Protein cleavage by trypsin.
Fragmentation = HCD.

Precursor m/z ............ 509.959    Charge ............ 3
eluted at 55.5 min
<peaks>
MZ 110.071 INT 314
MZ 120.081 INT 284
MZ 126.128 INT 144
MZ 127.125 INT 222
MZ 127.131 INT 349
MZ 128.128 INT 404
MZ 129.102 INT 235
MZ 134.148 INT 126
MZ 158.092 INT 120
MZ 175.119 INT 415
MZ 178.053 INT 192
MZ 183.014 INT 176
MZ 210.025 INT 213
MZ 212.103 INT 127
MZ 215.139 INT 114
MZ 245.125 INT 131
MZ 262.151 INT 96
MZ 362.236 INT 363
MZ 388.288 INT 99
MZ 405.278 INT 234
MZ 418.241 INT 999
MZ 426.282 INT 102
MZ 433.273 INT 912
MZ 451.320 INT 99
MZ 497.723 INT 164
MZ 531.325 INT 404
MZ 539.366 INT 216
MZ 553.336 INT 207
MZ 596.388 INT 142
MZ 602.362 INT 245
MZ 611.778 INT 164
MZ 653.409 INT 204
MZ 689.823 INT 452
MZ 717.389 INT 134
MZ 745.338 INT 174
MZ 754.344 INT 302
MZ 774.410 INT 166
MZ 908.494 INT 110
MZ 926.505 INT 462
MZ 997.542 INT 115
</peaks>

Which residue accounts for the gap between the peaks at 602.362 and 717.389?
Between the peaks lies a gap of 115.027, matching aspartate (D), for which the residue mass is 115.027.

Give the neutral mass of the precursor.
First m/z − 1.00728, then × 3: 1526.855 Da.

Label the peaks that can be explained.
{"y1 +R": 175.119, "y2 +S": 262.151, "y4 +GV": 418.241, "y5 +L": 531.325, "y6 +A": 602.362, "y7 +D": 717.389, "y8 +G": 774.410, "b4": 426.282, "b5 +L": 539.366, "b6 +G": 596.388, "b7 +G": 653.409, "b10 +TGD": 926.505, "b11 +A": 997.542, "y1-17": 158.092, "y2-17": 245.125, "b10-18": 908.494}

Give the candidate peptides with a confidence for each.
LRGVLGGTGDALGVSR
Probability correct: 0.99

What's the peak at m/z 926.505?
That peak, m/z 926.505, is b10: the first 10 residues (LRGVLGGTGD), charge 1+.

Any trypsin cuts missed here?
1 altogether: after R2.

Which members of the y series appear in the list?
y1, y2, y4, y5, y6, y7 and y8.

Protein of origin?
Peroxisomal ATPase PEX6 (Pex6, Q99LC9, Mus musculus), residues 194 to 209.